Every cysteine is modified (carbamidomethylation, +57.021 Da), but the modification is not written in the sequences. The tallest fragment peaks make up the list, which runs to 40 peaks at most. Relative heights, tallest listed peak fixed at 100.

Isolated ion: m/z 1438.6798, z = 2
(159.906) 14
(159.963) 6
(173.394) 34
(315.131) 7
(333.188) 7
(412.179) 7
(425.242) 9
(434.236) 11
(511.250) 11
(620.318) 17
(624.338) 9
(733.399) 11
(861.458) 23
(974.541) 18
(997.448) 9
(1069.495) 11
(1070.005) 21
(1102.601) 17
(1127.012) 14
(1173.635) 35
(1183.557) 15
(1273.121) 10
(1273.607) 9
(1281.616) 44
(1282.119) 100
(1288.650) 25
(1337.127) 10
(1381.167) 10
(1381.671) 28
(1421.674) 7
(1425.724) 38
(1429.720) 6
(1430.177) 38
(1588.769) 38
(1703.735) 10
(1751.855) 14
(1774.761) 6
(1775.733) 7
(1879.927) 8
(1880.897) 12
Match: DAQPVIDEEQYYHDAQLGALWTASR (confidence 99%)
Modifications: none
Formula: C127H186N34O43
Monoisotopic mass: 2875.3413 Da
Error: +1.3 ppm
Matched intensity: 87%
Cleavages seen: 19 of 24
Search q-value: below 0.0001
From protein: Cytochrome aa3 subunit 3 (FEAC_24980, A0A0D8FRA8)
Position in protein: 9-33
Species: Ferrimicrobium acidiphilum
Specificity: one end was not made by the enzyme
Stretches of unproven order: A2-Q3, G18-A19, A23-R25
Peak assignments:
1282.119 y22^2 isotope
1281.616 y22^2
1425.724 y13
1430.177 p-17^2
1588.769 y14
1173.635 y11
1381.671 y24^2 isotope
1288.650 y12
861.458 y8
1070.005 y18^2 isotope
974.541 y9
620.318 y5
1102.601 y10
1183.557 y20^2
1127.012 y19^2
1751.855 y15
511.250 b5
434.236 y4
733.399 y6
1069.495 y18^2
1703.735 b14
1273.121 y22-17^2
1381.167 y24^2
1337.127 y23-17^2
425.242 int PVID
624.338 b6
997.448 b9
1879.927 y16
412.179 b4
315.131 b3
333.188 y3
1774.761 b15

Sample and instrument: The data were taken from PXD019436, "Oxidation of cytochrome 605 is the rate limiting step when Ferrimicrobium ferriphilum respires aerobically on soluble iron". This sample is of Ferrimicrobium acidiphilum DSM 19497 origin. The sample: run type: fraction series; strain: DSM 19497; material: cells; fraction: basic reverse phase fraction 09. Enzyme: trypsin. The measurements used Orbitrap Fusion as the mass spectrometer and HCD for fragmentation.